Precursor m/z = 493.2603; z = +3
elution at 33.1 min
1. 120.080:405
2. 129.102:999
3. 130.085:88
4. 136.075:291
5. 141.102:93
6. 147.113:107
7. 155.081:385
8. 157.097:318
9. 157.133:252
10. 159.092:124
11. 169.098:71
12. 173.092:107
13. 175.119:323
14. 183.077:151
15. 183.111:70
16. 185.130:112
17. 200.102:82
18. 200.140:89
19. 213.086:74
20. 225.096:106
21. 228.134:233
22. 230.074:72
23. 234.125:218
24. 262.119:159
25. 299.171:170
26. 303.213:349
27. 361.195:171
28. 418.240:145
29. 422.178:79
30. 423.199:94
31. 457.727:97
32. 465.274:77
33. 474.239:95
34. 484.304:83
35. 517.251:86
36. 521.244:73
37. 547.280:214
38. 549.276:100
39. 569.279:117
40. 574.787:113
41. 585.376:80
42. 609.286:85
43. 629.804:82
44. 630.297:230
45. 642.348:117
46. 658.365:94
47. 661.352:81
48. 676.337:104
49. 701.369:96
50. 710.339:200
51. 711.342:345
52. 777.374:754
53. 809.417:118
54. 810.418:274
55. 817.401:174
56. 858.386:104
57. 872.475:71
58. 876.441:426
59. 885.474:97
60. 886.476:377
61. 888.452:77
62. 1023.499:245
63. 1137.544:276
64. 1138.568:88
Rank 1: GVAINFVTEEDKR [99%]
Theoretical neutral mass: 1476.7573 Da
Mass error: +1.2 ppm
Matched intensity: 50%
Bonds covered: 10 of 12
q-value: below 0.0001
Protein's organism: Mus musculus
Measured neutral mass: 1476.759 Da
Order not shown by the fragments: G1-V2, T8-E9
Assigned peaks:
ion	m/z
a2	129.102
y6	777.374
y7	876.441
imm(F)	120.080
y2	303.213
y1	175.119
b2	157.097
y9	1137.544
int. AI-28	157.133
y8	1023.499
b3	228.134
int. NF-28	234.125
y4	547.280
int. AIN	299.171
int. NF	262.119
y3	418.240
y9^2	569.279
int. AI	185.130
a3	200.140

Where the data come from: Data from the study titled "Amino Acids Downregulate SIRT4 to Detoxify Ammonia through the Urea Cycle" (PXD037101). Source organism: Mus musculus. The protease used was trypsin. MS instrument: Orbitrap Fusion Lumos | fragmentation: HCD.